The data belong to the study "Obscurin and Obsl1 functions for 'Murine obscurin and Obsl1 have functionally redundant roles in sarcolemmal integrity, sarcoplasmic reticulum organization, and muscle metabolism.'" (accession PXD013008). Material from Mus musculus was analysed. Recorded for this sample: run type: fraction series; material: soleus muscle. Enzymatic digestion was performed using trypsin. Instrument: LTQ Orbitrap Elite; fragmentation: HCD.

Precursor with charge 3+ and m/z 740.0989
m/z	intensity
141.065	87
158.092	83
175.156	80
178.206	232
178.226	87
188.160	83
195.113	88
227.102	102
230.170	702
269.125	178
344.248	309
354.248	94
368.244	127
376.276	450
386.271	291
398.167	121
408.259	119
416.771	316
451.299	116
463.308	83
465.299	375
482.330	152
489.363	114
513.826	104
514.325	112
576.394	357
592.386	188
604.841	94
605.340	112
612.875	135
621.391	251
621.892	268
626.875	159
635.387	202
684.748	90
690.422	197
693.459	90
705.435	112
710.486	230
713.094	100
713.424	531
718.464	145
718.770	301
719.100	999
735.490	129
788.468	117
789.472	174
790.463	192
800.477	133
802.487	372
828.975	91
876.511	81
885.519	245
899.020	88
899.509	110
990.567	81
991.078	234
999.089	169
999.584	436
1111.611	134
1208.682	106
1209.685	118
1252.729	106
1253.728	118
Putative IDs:
#1 [TMT6plex]-RLPRPPPPEM[Oxidation]PESLK[TMT6plex], probability 0.98
Modified residues: a TMT 6/10/11-plex tag on the N-terminus, oxidation on M10 and a TMT 6/10/11-plex tag on K15
Formula: C94[13C]8H170N24[15N]2O26S
Calculated monoisotopic mass: 2217.2709 Da
Precursor error: +1.8 ppm
Backbone bonds with an ion: 7 of 14
Protein match: Solute carrier family 25 member 3 (Slc25a3, Q8VEM8)
Organism: Mus musculus
Termini: one end was not made by the enzyme
Ion assignments: 376.276 is y(1), 489.363 is y(2), 576.394 is y(3), 705.435 is y(4), 802.487 is y(5), 386.271 is b(1), 635.387 is b(9)++, 1208.682 is y(9)-CH4SO, 482.330 is b(2)-NH3, 735.490 is b(4)-NH3, 368.244 is b(4)-NH3++, 416.771 is b(5)-NH3++, 465.299 is b(6)-NH3++, 513.826 is b(7)-NH3++, 1252.729 is b(9)-NH3, 626.875 is b(9)-NH3++, 718.770 is precursor-CH4SO+++, 230.170 is intact tag, 514.325 is b(7)-NH3++ 13C, 1209.685 is y(9)-CH4SO 13C, 1253.728 is b(9)-NH3 13C